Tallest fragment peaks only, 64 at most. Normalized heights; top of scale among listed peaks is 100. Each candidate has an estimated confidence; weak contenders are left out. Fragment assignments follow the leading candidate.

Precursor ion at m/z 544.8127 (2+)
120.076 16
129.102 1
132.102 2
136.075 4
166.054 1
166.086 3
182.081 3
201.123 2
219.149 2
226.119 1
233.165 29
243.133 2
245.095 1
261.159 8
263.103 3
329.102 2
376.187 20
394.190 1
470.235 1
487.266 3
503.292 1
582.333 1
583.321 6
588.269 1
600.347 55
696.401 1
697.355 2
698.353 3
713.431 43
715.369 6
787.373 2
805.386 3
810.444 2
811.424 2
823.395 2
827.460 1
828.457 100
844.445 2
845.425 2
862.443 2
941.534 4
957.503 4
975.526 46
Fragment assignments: {"132.102": "y1 +I", "503.292": "y4 +RTN", "600.347": "y5 +P", "713.431": "y6 +L", "828.457": "y7 +D", "975.526": "y8 +F", "261.159": "b2 +IF", "376.187": "b3 +D", "582.333": "y5-H2O", "583.321": "y5-NH3", "696.401": "y6-NH3", "810.444": "y7-H2O", "811.424": "y7-NH3", "233.165": "a2", "263.103": "internal FD"}
Possible identities:
#1 IFDLPRTNI (99%)
Theoretical neutral mass: 1087.6026 Da | Precursor error: +7.6 ppm | Bond coverage: 6 of 8 | Source protein: Thiopurine S-methyltransferase (TPMT, P51580)

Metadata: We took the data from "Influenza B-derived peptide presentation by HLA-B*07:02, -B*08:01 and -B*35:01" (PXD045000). Sample from Homo sapiens. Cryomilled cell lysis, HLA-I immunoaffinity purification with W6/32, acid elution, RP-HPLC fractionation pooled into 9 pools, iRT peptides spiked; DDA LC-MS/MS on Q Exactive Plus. Sample details: strain: C1R.B*35:01; material: B-lymphoblastoid cells; genotype: transfected with HLA-B*35:01; treatment: uninfected; extract: HLA class I peptides immunopurified with W6/32 antibody; fraction: pool 6. These are peptides measured without any protease digest.